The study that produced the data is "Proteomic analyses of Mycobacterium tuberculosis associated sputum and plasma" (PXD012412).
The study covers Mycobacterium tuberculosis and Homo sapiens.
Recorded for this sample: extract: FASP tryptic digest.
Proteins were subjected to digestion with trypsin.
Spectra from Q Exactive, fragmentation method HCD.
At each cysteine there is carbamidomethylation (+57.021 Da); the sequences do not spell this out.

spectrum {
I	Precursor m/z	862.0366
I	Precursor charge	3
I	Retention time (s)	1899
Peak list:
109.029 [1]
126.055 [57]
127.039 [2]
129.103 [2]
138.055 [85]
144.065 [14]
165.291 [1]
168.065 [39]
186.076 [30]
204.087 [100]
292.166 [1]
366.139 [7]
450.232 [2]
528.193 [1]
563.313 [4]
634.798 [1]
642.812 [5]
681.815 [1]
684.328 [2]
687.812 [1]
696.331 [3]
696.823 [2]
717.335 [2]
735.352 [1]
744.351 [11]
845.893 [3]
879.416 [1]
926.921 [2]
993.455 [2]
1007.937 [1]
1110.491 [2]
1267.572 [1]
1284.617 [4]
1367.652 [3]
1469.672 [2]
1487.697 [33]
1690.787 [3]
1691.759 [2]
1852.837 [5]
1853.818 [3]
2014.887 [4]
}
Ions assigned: y4+ = 450.23 | y5+ = 563.31 | y8+ = 879.42 | y9+ = 993.46 | b2+ = 292.17 | b10+ = 1110.49 | HexNAc fragment oxonium = 138.06 | HexNAc fragment oxonium = 144.07 | HexNAc-2H2O oxonium = 168.07 | HexNAc-H2O oxonium = 186.08 | HexNAc oxonium = 204.09 | HexHexNAc oxonium = 366.14 | Hex2HexNAc oxonium = 528.19 | Y0++ = 642.81 | Y1++ = 744.35 | Y2++ = 845.89 | Y3++ = 926.92 | Y4++ = 1007.94 | Y0+ = 1284.62 | Y1+ = 1487.70 | Y2+ = 1690.79 | Y3+ = 1852.84 | Y4+ = 2014.89
Proposed peptide: YKN[Glycan:HexNAc4Hex3]NSDISSTR selected as M+1 - high, 90%
PTMs: an N-glycan of composition HexNAc4Hex3 on N3; Monoisotopic mass: 2582.0866 Da; Matched intensity: 80%; Backbone bonds with an ion: 5 of 10; Protein: Immunoglobulin heavy constant mu (IGHM, P01871); Residues: 44-54; Observed mass: 2583.088 Da (M+1 peak); Order not shown by the fragments: Y1-K2, N4-D6, S8-T10